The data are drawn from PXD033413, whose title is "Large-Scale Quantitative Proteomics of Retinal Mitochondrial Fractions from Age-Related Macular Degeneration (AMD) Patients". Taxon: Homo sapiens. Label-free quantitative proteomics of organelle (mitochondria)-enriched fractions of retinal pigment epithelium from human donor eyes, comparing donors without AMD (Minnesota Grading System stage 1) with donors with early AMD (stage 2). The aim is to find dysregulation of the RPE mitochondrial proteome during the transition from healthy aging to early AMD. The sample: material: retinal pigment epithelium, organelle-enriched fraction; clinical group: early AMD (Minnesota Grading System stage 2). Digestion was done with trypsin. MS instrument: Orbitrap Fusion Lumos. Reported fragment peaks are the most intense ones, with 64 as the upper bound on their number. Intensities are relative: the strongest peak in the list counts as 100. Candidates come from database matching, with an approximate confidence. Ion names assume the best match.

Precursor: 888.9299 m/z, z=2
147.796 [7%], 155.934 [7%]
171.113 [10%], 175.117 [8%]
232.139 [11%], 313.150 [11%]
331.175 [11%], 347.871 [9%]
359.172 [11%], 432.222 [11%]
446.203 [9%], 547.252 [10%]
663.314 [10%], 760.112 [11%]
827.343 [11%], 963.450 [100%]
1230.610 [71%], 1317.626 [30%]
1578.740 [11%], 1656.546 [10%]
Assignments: 171.113 -> a2+, 175.117 -> y1+, 232.139 -> y2+, 313.150 -> b4+, 359.172 -> int. PGGF, 446.203 -> int. PGGFS, 547.252 -> b6+, 963.450 -> y8+, 1230.610 -> y11+, 1317.626 -> y12+, 1578.740 -> y15+
Proposed peptides:
  TPGGFSPGIPFQTEEGR	0.90
Formula: C79H117N21O26
Mass error: -1.5 ppm
Explained intensity: 77%
Bonds covered: 7 of 16
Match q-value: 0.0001
Protein: Bridge-like lipid transfer protein family member 1 (BLTP1, Q2LD37)
Residues: 3701-3717
Taxon: Homo sapiens
Measured neutral mass: 1775.845 Da